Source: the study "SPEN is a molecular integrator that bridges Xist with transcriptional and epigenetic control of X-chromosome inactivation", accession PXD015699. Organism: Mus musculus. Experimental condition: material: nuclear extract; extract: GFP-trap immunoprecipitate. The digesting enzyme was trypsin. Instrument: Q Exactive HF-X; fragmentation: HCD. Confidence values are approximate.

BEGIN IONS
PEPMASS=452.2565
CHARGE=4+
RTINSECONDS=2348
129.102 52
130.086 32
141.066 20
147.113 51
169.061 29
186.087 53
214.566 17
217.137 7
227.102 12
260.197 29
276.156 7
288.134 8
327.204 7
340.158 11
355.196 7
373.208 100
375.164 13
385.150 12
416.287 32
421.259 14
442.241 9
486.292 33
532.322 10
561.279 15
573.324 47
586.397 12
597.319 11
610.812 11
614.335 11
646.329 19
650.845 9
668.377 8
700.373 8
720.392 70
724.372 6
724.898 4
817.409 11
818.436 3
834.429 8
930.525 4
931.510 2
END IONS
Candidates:
1. FAVRDM(ox)RQTVAVGVIK: 90%
PTMs: oxidation on M6
Formula: C79H136N24O22S
Theoretical neutral mass: 1804.9982 Da
Backbone bonds with an ion: 7 of 15
Residues the ladder does not order: F1-T9
Ions assigned: {"y1-H2O": 129.102, "y1-NH3": 130.086, "y1": 147.113, "y2": 260.197, "VAVG internal": 327.204, "y4": 416.287, "AVRD internal": 442.241, "b9 2+": 561.279, "y6": 586.397, "b10 2+": 610.812, "b11 2+": 646.329, "b13 2+": 724.372}